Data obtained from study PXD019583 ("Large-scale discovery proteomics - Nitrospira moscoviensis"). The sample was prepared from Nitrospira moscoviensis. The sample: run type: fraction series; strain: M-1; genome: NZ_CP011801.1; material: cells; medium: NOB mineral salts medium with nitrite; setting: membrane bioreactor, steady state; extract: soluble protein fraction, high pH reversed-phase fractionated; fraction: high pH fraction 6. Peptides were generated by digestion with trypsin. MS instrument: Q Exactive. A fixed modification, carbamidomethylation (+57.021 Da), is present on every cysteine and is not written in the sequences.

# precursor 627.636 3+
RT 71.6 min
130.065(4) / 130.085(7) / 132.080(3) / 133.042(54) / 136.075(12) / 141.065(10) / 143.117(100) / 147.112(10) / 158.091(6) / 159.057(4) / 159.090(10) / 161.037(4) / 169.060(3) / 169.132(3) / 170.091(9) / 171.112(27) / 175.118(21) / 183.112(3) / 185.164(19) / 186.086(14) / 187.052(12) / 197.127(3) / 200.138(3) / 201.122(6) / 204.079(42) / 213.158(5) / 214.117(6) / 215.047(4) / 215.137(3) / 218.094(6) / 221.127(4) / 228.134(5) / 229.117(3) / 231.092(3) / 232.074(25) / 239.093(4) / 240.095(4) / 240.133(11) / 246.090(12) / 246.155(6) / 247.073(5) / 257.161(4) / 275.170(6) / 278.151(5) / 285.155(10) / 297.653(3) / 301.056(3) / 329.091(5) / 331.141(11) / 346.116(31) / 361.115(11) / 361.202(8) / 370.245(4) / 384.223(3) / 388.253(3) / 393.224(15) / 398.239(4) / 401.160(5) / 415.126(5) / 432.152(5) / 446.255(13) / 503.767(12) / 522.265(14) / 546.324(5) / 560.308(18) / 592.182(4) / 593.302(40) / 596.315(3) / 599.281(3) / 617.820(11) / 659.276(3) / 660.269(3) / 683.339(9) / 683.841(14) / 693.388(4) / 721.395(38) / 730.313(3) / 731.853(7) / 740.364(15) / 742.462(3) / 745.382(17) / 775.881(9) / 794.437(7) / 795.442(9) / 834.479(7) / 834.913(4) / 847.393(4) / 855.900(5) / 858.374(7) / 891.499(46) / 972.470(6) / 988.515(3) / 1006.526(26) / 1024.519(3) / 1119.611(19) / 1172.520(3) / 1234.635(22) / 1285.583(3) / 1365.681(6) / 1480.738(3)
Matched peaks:
133.04  Imm-C(cam)
143.12  a2
158.09  y1-NH3
171.11  b2
175.12  y1
186.09  int. AN
200.14  int. KA
201.12  int. DL-CO
204.08  int. CA-CO
218.09  int. NM-CO
229.12  int. DL
232.07  int. CA
246.09  int. NM
246.16  y2
247.07  int. MD
331.14  b3
346.12  int. CAN
361.12  int. NMD
361.20  y6²⁺
370.25  int. GIKA
393.22  y3
432.15  int. ANMD
446.26  y8²⁺
503.77  y9²⁺
522.27  y4
560.31  y10²⁺
593.30  y5
617.82  y11²⁺
683.34  y12²⁺
683.84  y12²⁺+i
721.40  y6
731.85  y13-NH3²⁺
740.36  y13²⁺
775.88  y14²⁺
834.48  y7
855.90  y15²⁺
891.50  y8
988.52  y9-H2O
1006.53  y9
1119.61  y10
1234.64  y11
1365.68  y12
Proposed peptide: AVCANMDLDGIKAEFAR (confident, 99%)
Explained intensity: 70%
Bonds covered: 15 of 16
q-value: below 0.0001
Organism: Nitrospira moscoviensis
Observed mass: 1879.886 Da
Order not shown by the fragments: A1-V2